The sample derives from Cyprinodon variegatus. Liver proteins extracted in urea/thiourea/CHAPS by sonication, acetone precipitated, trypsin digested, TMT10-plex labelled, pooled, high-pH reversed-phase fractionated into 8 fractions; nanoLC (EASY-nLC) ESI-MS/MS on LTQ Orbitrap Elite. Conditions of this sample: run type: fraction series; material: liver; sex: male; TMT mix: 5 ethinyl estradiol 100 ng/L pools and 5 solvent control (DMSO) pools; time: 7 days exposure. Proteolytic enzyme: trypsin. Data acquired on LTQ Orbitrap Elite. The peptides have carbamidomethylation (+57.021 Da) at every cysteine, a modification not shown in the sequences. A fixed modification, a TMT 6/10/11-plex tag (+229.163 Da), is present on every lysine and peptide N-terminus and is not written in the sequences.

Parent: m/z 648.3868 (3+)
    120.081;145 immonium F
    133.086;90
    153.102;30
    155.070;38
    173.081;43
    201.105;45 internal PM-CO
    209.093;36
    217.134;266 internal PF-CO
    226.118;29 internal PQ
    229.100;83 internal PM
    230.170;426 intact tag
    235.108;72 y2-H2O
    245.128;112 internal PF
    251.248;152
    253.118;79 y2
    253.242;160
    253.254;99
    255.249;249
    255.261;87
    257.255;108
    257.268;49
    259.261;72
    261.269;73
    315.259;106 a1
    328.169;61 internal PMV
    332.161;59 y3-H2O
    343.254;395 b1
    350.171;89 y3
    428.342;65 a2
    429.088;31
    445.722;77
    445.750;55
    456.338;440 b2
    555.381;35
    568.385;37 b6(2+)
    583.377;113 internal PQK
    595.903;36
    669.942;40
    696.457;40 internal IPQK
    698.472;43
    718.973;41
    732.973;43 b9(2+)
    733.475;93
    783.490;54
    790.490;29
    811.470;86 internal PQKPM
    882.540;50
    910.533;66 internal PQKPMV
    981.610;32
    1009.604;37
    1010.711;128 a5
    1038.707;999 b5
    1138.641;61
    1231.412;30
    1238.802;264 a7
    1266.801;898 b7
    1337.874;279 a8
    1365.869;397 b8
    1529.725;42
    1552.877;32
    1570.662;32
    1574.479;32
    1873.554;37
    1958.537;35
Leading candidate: LIPQKPMVVEPFS (99%)
Mods: only the fixed ones; Formula: C86[13C]8H153N17[15N]2O22S; Share of listed intensity explained: 72%; Bond coverage: 9 of 12; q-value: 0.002; Observed mass: 1942.139 Da; Specificity: one end was not made by the enzyme; Order not fixed by the main ion series: P3-K5, F12-S13